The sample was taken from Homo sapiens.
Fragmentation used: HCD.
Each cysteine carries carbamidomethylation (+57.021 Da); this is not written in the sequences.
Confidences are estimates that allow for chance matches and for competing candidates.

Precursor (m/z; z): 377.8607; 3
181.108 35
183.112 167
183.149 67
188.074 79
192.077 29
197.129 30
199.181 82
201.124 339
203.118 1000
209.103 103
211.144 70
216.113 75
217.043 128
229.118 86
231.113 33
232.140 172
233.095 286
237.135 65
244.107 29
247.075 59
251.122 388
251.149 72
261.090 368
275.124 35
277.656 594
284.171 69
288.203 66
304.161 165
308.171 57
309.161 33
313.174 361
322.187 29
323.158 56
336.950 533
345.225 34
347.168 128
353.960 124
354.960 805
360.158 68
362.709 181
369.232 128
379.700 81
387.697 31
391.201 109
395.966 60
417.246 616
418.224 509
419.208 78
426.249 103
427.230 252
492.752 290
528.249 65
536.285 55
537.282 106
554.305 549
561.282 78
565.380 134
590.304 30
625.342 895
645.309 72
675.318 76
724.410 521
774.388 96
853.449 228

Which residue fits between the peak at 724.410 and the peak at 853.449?
The difference is 129.039, which corresponds to glutamine (Q) with deamidation, residue mass 129.043.

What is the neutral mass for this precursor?
Subtract 1.00728 from the m/z and multiply the result by 3: 1130.560 Da.

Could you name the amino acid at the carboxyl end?
It is arginine (R).

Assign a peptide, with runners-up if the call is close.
{"FMQ[Deamidated]VAHLER": "99%"}

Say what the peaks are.
y2 304.16 | y3 417.25 | y4 554.31 | y4++ 277.66 | y5 625.34 | y5++ 313.17 | y6 724.41 | y6++ 362.71 | y7 853.45 | y7++ 427.23 | y8++ 492.75 | y4-NH3 537.28 | y7-H2O++ 418.22 | a2 251.12 | int(AH-CO) 181.11 | int(Q[Deamidated]V-CO) 201.12 | int(AH) 209.10 | int(Q[Deamidated]V) 229.12 | int(MQ[Deamidated]-CO) 233.10 | int(HL) 251.15 | int(MQ[Deamidated]) 261.09 | int(VAH) 308.17 | int(AHL) 322.19 | int(MQ[Deamidated]V) 360.16

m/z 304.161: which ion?
m/z 304.161 represents y2, namely the last 2 residues (ER), charge 1+.

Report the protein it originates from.
ATP-dependent RNA helicase DHX15 (DHX15, O43143), residues 698 to 706.

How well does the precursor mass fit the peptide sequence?
The deviation from the calculated m/z of 377.8587 is +5.3 ppm.

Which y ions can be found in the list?
y2, y3, y4, y5, y6, y7 and y8.